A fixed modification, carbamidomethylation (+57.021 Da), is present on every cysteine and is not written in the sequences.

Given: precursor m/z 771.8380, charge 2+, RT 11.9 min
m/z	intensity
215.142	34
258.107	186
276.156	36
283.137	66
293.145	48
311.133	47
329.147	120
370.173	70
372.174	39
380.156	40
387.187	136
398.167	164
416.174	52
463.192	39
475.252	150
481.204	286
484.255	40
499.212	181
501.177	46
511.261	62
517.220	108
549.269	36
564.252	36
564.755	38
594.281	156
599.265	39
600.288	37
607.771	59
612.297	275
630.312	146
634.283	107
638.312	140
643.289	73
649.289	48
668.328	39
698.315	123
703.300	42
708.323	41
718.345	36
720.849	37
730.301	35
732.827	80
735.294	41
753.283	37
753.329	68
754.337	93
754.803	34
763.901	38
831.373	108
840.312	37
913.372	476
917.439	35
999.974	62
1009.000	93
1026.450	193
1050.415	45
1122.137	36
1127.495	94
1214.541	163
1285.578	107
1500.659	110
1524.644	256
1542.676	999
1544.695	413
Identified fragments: 276.16 -> y2, 475.25 -> y4, 638.31 -> y5, 753.33 -> y6, 913.37 -> y7, 1026.45 -> y8, 1127.50 -> y9, 564.25 -> y9^2, 1214.54 -> y10, 607.77 -> y10^2, 1285.58 -> y11, 643.29 -> y11^2, 258.11 -> b2, 329.15 -> b3, 416.17 -> b4, 517.22 -> b5, 630.31 -> b6, 387.19 -> y3-NH3, 599.27 -> y10-NH3^2, 634.28 -> y11-H2O^2, 698.32 -> y12-H2O^2, 311.13 -> b3-H2O, 398.17 -> b4-H2O, 499.21 -> b5-H2O, 612.30 -> b6-H2O, 1050.42 -> b9-H2O, 1542.68 -> precursor, 564.76 -> y9^2 iso1
Putative peptide: EQASTICDYAQEK
Est. probability: 0.99
Modified residues: only the fixed ones
Formula: C63H99N17O26S
Monoisotopic mass: 1541.6668 Da
Error: -3.5 ppm
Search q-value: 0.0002
Protein match: DUF883 domain-containing protein (Amuc_0162, B2ULW2)
Species: Akkermansia muciniphila
Precursor neutral mass: 1541.661 Da
Specificity: one end was not made by the enzyme
Residues the ladder does not order: E1-Q2, A10-Q11, E12-K13

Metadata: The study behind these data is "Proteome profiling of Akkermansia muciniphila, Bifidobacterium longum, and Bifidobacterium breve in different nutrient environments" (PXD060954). Sample from Akkermansia muciniphila ATCC BAA-835. Digest: trypsin. Data acquired on timsTOF Pro.